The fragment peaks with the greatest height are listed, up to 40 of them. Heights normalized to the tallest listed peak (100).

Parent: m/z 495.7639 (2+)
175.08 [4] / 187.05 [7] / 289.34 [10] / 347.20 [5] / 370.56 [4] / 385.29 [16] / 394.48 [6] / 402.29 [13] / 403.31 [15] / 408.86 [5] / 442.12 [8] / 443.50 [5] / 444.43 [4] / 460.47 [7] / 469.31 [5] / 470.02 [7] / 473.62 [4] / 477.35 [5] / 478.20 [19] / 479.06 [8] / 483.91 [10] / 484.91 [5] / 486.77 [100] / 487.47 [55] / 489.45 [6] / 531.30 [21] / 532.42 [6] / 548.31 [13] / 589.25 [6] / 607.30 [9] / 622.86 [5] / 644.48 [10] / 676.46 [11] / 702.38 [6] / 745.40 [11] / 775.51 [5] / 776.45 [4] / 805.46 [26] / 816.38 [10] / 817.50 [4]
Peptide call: SSATLELNR
ID confidence: high, 99%
Modifications: none
Molecular formula: C40H71N13O16
Mass error: -0.9 ppm
Intensity explained: 44%
Cleavages seen: 5 of 8
Precursor neutral mass: 989.513 Da
Fragment matches: 289.34 = y2, 347.20 = b4, 385.29 = y3-17, 402.29 = y3, 486.77 = precursor-18^2, 531.30 = y4, 532.42 = y4 M+1, 589.25 = b6, 644.48 = y5, 702.38 = b7, 745.40 = y6, 816.38 = b8 or y7

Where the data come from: Species in the dataset: Bathymodiolus thermophilus and Bathymodiolus azoricus. Conditions of this sample: material: gill tissue. Cleavage enzyme: trypsin. Fragments were measured at unit resolution, so match them within 0.5 m/z.